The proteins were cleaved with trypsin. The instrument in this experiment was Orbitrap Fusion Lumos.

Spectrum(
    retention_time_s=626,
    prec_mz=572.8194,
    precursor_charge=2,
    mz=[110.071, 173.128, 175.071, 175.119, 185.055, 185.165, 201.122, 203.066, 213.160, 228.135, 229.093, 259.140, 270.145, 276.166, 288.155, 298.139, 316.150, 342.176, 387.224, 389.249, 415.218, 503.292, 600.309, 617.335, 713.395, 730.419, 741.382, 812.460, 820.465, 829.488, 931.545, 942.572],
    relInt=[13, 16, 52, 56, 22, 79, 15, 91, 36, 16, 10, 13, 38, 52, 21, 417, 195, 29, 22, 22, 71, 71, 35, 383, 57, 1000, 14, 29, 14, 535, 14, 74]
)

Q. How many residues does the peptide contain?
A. 10 amino acid residues.

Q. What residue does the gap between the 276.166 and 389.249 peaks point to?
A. The gap equals 113.083 and corresponds to leucine or isoleucine (L/I), which has a residue mass of 113.084.

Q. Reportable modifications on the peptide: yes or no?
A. The answer is no.

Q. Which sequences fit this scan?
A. DSLVLNNITR - confident

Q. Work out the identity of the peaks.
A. 173.128 = int(SL-CO); 175.071 = a2; 175.119 = y1; 185.055 = b2-H2O; 185.165 = int(LV-CO); 201.122 = int(SL); 203.066 = b2; 213.160 = int(LV); 228.135 = int(LN); 229.093 = int(NN); 259.140 = y2-NH3; 276.166 = y2; 288.155 = a3; 298.139 = b3-H2O; 316.150 = b3; 342.176 = int(LNN); 387.224 = a4; 389.249 = y3; 415.218 = b4; 503.292 = y4; 600.309 = y5-NH3; 617.335 = y5; 713.395 = y6-NH3; 730.419 = y6; 812.460 = y7-NH3; 829.488 = y7; 942.572 = y8

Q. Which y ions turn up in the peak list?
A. y1, y2, y3, y4, y5, y6, y7 and y8.

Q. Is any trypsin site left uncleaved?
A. The peptide contains none.